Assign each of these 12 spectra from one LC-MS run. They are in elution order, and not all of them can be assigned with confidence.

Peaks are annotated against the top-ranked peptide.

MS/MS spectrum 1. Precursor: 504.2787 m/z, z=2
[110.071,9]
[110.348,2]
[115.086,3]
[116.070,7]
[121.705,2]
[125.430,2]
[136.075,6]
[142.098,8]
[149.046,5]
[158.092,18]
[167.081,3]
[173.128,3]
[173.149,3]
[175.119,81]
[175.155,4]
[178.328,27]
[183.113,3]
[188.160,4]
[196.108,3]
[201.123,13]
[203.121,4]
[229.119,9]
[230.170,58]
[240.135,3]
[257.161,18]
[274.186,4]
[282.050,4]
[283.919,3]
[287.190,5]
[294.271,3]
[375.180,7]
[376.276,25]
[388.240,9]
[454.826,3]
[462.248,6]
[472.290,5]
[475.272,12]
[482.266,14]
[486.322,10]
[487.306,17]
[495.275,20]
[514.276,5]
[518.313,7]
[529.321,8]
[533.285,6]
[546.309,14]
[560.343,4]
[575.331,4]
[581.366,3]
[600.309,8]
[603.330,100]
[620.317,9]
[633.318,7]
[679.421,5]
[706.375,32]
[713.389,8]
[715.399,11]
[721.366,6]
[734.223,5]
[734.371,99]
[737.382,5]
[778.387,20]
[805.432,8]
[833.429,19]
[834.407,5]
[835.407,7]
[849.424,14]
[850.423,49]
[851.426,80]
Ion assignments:
175.12 y1
274.19 y2
462.25 y4
533.29 y5
620.32 y6
721.37 y7
287.19 b1
388.24 b2
475.27 b3
546.31 b4
603.33 b5
734.37 b6
833.43 b7
158.09 y1-NH3
257.16 y2-NH3
518.31 a4
575.33 a5
706.38 a6
495.28 precursor-H2O(2+)
230.17 cleaved tag
Potential peptides:
  [+229.1629]-GTSAGMVR, near certain
Share of listed intensity explained: 53%
Bond coverage: 7 of 7
Observed mass: 1006.543 Da

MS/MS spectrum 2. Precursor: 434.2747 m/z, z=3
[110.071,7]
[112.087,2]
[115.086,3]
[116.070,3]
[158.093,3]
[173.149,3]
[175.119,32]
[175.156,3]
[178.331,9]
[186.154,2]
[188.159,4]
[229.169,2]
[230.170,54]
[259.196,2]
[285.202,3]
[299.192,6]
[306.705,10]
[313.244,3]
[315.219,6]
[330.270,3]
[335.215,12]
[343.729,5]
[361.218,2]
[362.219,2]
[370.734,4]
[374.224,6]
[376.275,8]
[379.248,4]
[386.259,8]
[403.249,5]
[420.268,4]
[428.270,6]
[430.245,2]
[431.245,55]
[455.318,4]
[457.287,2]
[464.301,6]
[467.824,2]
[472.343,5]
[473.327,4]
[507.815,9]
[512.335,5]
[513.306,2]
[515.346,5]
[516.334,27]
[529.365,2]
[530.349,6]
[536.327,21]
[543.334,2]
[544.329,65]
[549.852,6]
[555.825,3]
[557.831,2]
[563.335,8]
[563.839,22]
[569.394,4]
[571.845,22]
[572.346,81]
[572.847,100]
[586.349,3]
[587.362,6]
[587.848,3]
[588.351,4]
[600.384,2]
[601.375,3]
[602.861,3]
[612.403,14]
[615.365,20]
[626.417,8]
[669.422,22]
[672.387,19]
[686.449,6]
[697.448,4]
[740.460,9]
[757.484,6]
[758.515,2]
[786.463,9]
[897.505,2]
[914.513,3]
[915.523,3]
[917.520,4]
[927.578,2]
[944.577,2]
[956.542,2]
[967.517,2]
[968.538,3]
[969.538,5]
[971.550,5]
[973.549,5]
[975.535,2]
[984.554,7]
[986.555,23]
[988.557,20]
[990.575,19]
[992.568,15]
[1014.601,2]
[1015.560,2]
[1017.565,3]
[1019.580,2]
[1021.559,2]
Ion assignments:
175.12 y1
315.22 y3(2+)
686.45 y4
343.73 y4(2+)
757.48 y5
379.25 y5(2+)
464.30 y7(2+)
507.82 y8(2+)
374.22 b2
431.25 b3
544.33 b4
615.37 b5
672.39 b6
158.09 y1-NH3
515.35 y2-NH3
612.40 y3-NH3
306.71 y3-NH3(2+)
669.42 y4-NH3
335.22 y4-NH3(2+)
740.46 y5-NH3
370.73 y5-NH3(2+)
259.20 a1
403.25 a3
516.33 a4
428.27 precursor-H2O(3+)
112.09 immonium R-NH3
230.17 cleaved tag
Potential peptides:
  [+229.1629]-GSGLAGPK[+229.1629]R, near certain
Share of listed intensity explained: 42%
Bond coverage: 7 of 8
Observed mass: 1299.802 Da

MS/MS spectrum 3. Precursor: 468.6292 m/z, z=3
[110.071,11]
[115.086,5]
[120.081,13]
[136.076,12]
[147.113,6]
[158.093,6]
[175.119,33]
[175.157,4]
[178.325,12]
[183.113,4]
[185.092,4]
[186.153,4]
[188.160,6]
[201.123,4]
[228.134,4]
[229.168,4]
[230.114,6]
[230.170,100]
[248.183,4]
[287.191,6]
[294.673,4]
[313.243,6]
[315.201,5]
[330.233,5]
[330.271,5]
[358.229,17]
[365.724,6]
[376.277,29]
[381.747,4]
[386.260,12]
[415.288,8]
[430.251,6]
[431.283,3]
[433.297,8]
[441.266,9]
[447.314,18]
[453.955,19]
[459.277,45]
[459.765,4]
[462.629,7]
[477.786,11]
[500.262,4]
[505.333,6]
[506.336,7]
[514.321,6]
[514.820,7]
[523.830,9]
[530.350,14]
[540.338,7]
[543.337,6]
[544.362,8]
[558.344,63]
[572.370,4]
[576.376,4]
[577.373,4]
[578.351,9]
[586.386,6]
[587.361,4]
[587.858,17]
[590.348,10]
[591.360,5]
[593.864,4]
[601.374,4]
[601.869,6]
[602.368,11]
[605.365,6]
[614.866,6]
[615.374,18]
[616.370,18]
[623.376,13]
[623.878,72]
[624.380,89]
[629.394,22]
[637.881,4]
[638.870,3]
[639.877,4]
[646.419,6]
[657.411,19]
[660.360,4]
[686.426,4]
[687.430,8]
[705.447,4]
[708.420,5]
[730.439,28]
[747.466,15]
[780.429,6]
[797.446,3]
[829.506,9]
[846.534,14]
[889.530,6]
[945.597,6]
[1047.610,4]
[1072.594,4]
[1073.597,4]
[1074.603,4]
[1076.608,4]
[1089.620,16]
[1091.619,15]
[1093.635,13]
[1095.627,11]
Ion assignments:
175.12 y1
646.42 y4
747.47 y5
846.53 y6
945.60 y7
523.83 y8(2+)
287.19 b1
358.23 b2
459.28 b3
558.34 b4
657.41 b5
158.09 y1-NH3
572.37 y3-NH3
629.39 y4-NH3
315.20 y4-NH3(2+)
730.44 y5-NH3
365.72 y5-NH3(2+)
829.51 y6-NH3
514.82 y8-H2O(2+)
441.27 b3-H2O
540.34 b4-H2O
330.23 a2
431.28 a3
530.35 a4
462.63 precursor-H2O(3+)
230.17 cleaved tag
Potential peptides:
  [+229.1629]-GATVVTGGK[+229.1629]R, near certain
Share of listed intensity explained: 40%
Bond coverage: 7 of 9
Observed mass: 1402.866 Da

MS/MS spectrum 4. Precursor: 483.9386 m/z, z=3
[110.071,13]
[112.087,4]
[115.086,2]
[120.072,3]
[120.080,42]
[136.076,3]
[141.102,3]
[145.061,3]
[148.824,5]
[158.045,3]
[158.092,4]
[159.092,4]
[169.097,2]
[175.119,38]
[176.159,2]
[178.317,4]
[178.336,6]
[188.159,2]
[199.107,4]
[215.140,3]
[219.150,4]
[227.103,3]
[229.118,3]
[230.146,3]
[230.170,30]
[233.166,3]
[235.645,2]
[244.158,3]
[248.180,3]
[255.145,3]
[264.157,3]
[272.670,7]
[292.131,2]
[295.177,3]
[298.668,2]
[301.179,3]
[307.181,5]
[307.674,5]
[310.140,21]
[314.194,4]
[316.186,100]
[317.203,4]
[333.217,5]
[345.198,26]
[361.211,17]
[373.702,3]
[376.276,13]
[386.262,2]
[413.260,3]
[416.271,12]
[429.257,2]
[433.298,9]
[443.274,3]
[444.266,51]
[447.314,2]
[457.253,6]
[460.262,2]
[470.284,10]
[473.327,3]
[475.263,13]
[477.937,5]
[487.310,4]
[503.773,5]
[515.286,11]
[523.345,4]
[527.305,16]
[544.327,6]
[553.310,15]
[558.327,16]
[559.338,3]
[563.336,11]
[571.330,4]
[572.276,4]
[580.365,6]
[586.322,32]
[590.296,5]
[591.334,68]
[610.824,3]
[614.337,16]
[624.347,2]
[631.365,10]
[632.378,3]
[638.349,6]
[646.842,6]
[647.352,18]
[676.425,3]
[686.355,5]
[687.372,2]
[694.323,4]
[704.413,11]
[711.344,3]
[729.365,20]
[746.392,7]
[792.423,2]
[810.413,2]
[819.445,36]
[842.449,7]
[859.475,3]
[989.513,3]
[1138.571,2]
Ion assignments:
175.12 y1
487.31 y4
244.16 y4(2+)
544.33 y5
272.67 y5(2+)
631.37 y6
316.19 y6(2+)
746.39 y7
373.70 y7(2+)
859.48 y8
503.77 y9(2+)
553.31 y10(2+)
345.20 b1
444.27 b2
591.33 b3
704.41 b4
819.45 b5
638.35 b10(2+)
158.09 y1-NH3
314.19 y2-NH3
413.26 y3-NH3
470.28 y4-NH3
235.65 y4-NH3(2+)
527.31 y5-NH3
264.16 y5-NH3(2+)
614.34 y6-NH3
307.18 y6-H2O(2+)
307.67 y6-NH3(2+)
729.37 y7-NH3
842.45 y8-NH3
989.51 y9-NH3
317.20 a1
416.27 a2
563.34 a3
676.43 a4
477.94 precursor-H2O(3+)
145.06 int(SG)
229.12 int(ID)
112.09 immonium R-NH3
120.08 immonium F
230.17 cleaved tag
Potential peptides:
  [+229.1629]-DVFIDSGGVRR, near certain
Share of listed intensity explained: 66%
Bond coverage: 8 of 10
Observed mass: 1448.794 Da

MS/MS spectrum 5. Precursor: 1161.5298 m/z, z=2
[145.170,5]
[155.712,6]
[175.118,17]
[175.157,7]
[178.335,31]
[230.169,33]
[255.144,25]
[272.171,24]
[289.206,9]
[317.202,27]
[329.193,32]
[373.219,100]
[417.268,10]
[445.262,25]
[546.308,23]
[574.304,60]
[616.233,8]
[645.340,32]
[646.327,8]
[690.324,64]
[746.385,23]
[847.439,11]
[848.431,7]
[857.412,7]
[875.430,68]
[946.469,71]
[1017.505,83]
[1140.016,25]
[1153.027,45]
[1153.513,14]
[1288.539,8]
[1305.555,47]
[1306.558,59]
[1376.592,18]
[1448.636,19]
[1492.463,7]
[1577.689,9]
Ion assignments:
175.12 y1
272.17 y2
373.22 y3
690.32 y6
1305.56 y12
1376.59 y13
317.20 b1
445.26 b2
574.30 b3
645.34 b4
746.39 b5
875.43 b6
946.47 b7
1017.51 b8
255.14 y2-NH3
1288.54 y12-NH3
857.41 b6-H2O
289.21 a1
417.27 a2
546.31 a3
847.44 a6
1153.03 precursor-NH3(2+)
230.17 cleaved tag
1306.56 y12 13C
Potential peptides:
  [+229.1629]-SQEATEAAPSC[+57.0215]VGDMADTPR, near certain
Share of listed intensity explained: 83%
Bond coverage: 12 of 19
Observed mass: 2321.045 Da

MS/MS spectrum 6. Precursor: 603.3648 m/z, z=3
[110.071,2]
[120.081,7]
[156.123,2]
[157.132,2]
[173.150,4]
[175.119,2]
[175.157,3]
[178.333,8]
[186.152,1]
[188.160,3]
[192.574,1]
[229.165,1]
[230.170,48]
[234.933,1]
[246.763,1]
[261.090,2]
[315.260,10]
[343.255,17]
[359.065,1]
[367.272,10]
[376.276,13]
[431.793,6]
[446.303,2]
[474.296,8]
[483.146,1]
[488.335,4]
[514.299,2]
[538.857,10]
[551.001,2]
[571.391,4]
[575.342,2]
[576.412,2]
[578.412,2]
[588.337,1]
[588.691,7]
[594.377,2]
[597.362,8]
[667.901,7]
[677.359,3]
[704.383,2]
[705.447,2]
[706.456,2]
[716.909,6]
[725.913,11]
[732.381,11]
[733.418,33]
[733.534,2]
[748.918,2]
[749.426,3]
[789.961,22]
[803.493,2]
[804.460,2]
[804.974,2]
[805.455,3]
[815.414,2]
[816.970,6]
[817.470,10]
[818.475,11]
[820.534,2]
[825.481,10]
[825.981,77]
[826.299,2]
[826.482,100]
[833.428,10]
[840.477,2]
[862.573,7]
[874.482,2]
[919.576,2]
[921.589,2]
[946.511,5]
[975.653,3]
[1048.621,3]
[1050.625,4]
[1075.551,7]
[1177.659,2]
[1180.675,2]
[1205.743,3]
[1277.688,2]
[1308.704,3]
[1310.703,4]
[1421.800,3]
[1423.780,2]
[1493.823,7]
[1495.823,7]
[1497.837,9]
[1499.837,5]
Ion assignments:
376.28 y1
862.57 y3
431.79 y3(2+)
975.65 y4
488.34 y4(2+)
538.86 y5(2+)
1205.74 y6
732.38 b4
833.43 b5
946.51 b6
716.91 b8(2+)
594.38 y6-H2O(2+)
815.41 b5-H2O
575.34 a3
704.38 a4
597.36 precursor-H2O(3+)
230.17 cleaved tag
Potential peptides:
  [+229.1629]-MELETIK[+229.1629]EK[+229.1629], likely
  [+229.1629]-MELETIEK[+229.1629]K[+229.1629], long shot
These differ by one swap of neighbours.
Observed mass: 1807.073 Da

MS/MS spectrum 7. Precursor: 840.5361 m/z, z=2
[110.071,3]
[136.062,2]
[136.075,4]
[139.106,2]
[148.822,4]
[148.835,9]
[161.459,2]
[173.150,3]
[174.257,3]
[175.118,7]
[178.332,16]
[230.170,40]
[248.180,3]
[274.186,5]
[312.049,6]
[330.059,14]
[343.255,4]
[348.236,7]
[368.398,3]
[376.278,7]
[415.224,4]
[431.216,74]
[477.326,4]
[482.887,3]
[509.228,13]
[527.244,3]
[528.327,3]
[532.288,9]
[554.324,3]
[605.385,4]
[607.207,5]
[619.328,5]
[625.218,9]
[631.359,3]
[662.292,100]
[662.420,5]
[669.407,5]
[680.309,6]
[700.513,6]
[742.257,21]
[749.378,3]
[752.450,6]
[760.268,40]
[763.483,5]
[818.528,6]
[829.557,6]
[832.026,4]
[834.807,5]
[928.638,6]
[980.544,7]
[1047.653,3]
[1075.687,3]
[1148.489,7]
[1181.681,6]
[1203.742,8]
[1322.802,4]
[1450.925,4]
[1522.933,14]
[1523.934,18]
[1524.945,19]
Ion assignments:
376.28 y1
477.33 y2
605.39 y3
752.45 y4
980.54 y6
669.41 y7(2+)
343.26 b1
700.51 b2
829.56 b3
928.64 b4
1075.69 b5
1203.74 b6
832.03 precursor-NH3(2+)
230.17 cleaved tag
Potential peptides:
  [+229.1629]-LK[+229.1629]EVFQTK[+229.1629], very likely
Share of listed intensity explained: 18%
Bond coverage: 7 of 7
Observed mass: 1679.058 Da

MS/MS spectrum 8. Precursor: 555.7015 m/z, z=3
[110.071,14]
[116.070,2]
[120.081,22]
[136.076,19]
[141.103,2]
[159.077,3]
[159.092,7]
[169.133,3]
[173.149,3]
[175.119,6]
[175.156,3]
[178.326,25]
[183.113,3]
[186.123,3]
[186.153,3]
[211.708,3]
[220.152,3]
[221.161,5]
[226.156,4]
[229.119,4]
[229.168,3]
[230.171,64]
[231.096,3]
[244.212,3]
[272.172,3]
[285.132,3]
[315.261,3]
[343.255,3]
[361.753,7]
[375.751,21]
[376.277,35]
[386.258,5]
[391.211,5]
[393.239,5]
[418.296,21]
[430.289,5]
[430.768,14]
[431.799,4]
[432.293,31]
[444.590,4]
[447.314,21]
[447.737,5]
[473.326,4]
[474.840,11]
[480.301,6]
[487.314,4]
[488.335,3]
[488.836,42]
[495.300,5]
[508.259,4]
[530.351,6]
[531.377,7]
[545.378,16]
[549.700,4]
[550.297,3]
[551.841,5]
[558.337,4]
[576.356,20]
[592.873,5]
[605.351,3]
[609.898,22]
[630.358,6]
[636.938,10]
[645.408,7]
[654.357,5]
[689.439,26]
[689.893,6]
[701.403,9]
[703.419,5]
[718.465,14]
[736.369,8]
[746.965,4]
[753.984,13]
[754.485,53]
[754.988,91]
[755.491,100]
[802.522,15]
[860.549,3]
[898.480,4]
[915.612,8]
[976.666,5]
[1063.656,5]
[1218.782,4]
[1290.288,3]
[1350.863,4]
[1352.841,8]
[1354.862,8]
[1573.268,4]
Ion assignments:
376.28 y1
447.31 y2
576.36 y3
689.44 y4
802.52 y5
915.61 y6
636.94 y7(2+)
393.24 b1
375.75 b2(2+)
432.29 b3(2+)
976.67 b4
488.84 b4(2+)
545.38 b5(2+)
1218.78 b6
609.90 b6(2+)
645.41 b7(2+)
430.29 y2-NH3
549.70 precursor-H2O(3+)
136.08 immonium Y
230.17 cleaved tag
Potential peptides:
  [+229.1629]-YK[+229.1629]ILLEAK[+229.1629], near certain
Share of listed intensity explained: 38%
Bond coverage: 7 of 7
Observed mass: 1664.083 Da

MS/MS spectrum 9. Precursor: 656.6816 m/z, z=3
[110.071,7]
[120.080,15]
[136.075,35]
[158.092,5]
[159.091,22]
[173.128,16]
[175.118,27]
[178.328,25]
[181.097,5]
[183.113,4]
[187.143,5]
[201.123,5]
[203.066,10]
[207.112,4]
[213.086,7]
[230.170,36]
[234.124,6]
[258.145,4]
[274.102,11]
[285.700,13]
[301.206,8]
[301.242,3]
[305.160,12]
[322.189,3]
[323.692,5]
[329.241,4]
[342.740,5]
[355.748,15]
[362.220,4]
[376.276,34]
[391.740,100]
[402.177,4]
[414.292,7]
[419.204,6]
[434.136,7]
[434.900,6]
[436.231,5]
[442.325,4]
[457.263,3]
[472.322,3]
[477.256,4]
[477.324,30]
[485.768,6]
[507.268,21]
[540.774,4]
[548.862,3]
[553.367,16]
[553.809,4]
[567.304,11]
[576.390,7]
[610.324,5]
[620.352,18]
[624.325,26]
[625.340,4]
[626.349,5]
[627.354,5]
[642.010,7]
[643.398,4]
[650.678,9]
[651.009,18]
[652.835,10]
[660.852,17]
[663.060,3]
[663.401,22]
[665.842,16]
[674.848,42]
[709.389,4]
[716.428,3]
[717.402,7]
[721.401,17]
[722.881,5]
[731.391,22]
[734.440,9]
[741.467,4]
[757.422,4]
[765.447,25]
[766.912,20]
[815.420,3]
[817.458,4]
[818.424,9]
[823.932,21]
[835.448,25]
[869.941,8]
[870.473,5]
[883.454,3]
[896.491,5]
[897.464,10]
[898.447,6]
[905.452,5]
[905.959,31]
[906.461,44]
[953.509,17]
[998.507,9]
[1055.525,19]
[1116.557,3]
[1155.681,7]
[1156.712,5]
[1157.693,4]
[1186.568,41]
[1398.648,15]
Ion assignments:
175.12 y1
322.19 y2
436.23 y3
507.27 y4
620.35 y5
721.40 y6
835.45 y7
998.51 y8
1055.53 y9
1186.57 y10
1398.65 y12
301.21 b1
414.29 b2
285.70 b3(2+)
391.74 b5(2+)
457.26 b6(2+)
485.77 b7(2+)
567.30 b8(2+)
624.33 b9(2+)
674.85 b10(2+)
731.39 b11(2+)
766.91 b12(2+)
823.93 b13(2+)
897.46 b14(2+)
158.09 y1-NH3
305.16 y2-NH3
419.20 y3-NH3
818.42 y7-NH3
553.37 b3-NH3
765.45 b5-NH3
896.49 b6-NH3
953.51 b7-NH3
477.26 b7-NH3(2+)
665.84 b10-H2O(2+)
722.88 b11-NH3(2+)
815.42 b13-NH3(2+)
650.68 precursor-H2O(3+)
651.01 precursor-NH3(3+)
213.09 int(PD)
120.08 immonium F
136.08 immonium Y
230.17 cleaved tag
Potential peptides:
  [+229.1629]-ALRPDMGYNTLANFR, near certain
Share of listed intensity explained: 59%
Bond coverage: 13 of 14
Observed mass: 1967.023 Da

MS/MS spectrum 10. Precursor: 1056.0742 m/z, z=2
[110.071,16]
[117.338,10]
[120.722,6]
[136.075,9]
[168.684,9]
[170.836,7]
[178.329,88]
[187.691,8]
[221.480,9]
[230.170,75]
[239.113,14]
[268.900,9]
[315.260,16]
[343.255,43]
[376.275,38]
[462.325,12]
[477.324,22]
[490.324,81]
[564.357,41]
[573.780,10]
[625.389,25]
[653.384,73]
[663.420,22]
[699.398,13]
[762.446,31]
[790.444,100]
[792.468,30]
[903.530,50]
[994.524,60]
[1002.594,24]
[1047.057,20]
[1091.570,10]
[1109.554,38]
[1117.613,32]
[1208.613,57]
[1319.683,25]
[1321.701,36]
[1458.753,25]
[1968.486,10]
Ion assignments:
376.28 y1
477.32 y2
564.36 y3
663.42 y4
792.47 y5
994.52 y7
1109.55 y8
1208.61 y9
1321.70 y10
1458.75 y11
343.26 b1
490.32 b2
653.38 b3
790.44 b4
903.53 b5
1002.59 b6
1117.61 b7
1319.68 b9
315.26 a1
462.33 a2
625.39 a3
762.45 a4
1047.06 precursor-H2O(2+)
110.07 immonium H
136.08 immonium Y
230.17 cleaved tag
Potential peptides:
  [+229.1629]-LFYHIVDSDEVSTK[+229.1629], near certain
Share of listed intensity explained: 83%
Bond coverage: 12 of 13
Observed mass: 2110.134 Da

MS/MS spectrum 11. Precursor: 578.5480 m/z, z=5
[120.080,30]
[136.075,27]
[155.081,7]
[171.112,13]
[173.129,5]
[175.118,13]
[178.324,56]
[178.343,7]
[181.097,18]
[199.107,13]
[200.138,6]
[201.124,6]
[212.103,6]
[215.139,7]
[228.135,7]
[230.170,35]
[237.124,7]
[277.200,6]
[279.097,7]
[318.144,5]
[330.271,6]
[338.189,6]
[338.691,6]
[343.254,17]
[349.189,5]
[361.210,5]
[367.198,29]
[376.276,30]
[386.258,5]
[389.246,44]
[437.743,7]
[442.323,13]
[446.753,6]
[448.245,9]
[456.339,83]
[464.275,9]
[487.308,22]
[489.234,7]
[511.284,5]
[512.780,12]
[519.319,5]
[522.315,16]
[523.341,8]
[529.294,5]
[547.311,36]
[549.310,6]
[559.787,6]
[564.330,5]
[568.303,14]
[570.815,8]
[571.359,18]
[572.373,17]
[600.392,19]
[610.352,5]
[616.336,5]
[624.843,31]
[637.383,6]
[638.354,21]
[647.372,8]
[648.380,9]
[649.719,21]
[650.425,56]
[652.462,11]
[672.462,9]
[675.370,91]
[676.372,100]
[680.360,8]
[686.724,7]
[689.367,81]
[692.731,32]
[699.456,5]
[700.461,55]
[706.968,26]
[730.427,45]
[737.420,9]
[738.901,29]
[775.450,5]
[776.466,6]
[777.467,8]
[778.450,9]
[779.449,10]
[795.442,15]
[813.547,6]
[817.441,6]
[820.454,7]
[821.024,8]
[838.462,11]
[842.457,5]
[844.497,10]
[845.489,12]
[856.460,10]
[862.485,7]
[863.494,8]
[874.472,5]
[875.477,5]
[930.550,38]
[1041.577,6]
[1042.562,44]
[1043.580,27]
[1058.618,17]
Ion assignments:
175.12 y1
522.32 y4
389.25 y6(2+)
511.28 y8(2+)
568.30 y9(2+)
624.84 y10(2+)
689.37 y11(2+)
738.90 y12(2+)
795.44 y13(2+)
649.72 y14(3+)
692.73 y15(3+)
730.43 y16(3+)
779.45 y17(3+)
343.25 b1
456.34 b2
700.46 b4
813.55 b5
650.43 b7(2+)
706.97 b8(2+)
821.02 b10(2+)
559.79 y9-NH3(2+)
616.34 y10-NH3(2+)
680.36 y11-H2O(2+)
672.46 a4
600.39 int(LEK[+229.1629])
120.08 immonium F
230.17 cleaved tag
Potential peptides:
  [+229.1629]-LIPFLEK[+229.1629]LVELNEDVRPHIR, near certain
Share of listed intensity explained: 42%
Bond coverage: 15 of 19
Observed mass: 2887.704 Da

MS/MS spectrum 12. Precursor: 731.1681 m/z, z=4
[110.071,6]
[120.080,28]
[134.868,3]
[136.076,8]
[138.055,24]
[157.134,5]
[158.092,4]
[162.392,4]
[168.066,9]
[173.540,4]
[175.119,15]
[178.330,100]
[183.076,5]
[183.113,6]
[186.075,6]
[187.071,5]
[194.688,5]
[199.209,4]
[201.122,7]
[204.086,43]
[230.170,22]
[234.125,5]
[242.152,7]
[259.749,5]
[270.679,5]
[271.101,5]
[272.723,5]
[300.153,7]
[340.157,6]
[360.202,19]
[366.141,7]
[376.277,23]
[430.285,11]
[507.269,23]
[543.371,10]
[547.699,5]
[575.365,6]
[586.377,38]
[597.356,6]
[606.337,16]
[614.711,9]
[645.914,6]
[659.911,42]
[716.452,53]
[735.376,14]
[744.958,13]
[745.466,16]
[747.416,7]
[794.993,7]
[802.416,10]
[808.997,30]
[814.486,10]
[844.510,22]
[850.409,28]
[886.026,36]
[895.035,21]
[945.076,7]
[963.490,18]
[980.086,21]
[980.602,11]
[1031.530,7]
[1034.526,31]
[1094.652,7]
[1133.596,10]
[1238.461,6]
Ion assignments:
175.12 y1
360.20 y4
507.27 y5
606.34 y6
735.38 y7
850.41 y8
963.49 y9
1034.53 y10
1133.60 y11
802.42 y16(2+)
430.29 b2
543.37 b3
814.49 b6
586.38 b7(2+)
659.91 b8(2+)
716.45 b9(2+)
744.96 b10(2+)
809.00 b11(2+)
844.51 b12(2+)
895.04 b13(2+)
980.09 b15(2+)
158.09 y1-NH3
886.03 b13-H2O(2+)
183.11 int(TV-H2O)
201.12 int(TV)
300.15 int(ALD)
120.08 immonium F
230.17 cleaved tag
745.47 b10(2+) 13C
Potential peptides:
  [+229.1629]-SLIGVDK[+229.1629]FLGQATVALDEVFGAGR, near certain
Share of listed intensity explained: 60%
Bond coverage: 18 of 23
Observed mass: 2920.643 Da

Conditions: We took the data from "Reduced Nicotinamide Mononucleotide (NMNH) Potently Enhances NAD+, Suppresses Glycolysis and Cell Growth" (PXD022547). Organism of origin: Homo sapiens. Peptides were produced with trypsin as the protease. These are HCD spectra acquired on Orbitrap Fusion Lumos.